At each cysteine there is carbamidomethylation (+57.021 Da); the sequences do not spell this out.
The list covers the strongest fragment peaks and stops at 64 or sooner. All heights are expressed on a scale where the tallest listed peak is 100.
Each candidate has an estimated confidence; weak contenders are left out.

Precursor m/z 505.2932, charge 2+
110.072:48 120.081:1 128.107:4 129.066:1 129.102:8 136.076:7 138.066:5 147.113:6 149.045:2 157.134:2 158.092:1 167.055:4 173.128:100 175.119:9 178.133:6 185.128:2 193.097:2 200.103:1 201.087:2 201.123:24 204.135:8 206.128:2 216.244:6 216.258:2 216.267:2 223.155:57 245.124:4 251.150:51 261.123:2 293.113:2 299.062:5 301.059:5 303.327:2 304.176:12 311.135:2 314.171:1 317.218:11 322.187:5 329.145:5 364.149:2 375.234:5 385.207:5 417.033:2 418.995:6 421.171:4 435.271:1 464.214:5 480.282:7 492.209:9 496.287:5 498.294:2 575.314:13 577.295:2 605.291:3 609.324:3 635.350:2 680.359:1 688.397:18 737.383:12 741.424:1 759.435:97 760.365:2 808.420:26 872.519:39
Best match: HLAIAEISR [high, 99%]
Modified residues: none
Chemical formula: C44H76N14O13
Monoisotopic mass: 1008.5716 Da
Mass error: +0.2 ppm
Cleavages seen: 6 of 8
Protein match: Replicative DNA helicase (dnaB, B9LA24)
Residues: 321-329
Residues the ladder does not order: A5-E6, I7-S8
Ion assignments:
759.435 → y7
223.155 → a2
251.150 → b2
110.072 → imm(H)
872.519 → y8
688.397 → y6
575.314 → y5
304.176 → b3-H2O
175.119 → y1
375.234 → y3
322.187 → b3
496.287 → prec-H2O^2+
385.207 → int(AIAE)
245.124 → y2-NH3
185.128 → int(LA)
157.134 → int(LA-CO)
201.087 → int(AE)
635.350 → b6
741.424 → y7-H2O
314.171 → int(IAE)
158.092 → y1-NH3
435.271 → b4
Likely also present: SIAGAEYIGK/2 at m/z 504.77, with y1 147.113, b2 201.123, y2 204.135, y3 317.218, y4 480.282, y5 609.324, y6 680.359, y7 737.383, y8 808.420

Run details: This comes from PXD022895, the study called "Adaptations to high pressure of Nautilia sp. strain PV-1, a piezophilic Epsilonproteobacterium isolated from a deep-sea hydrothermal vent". The biological material was derived from Nautilia sp. PV-1. Experimental condition: strain: PV-1; material: cells; genome: NZ_CP026530. Protein digestion was performed with trypsin. Spectrometer: Q Exactive HF.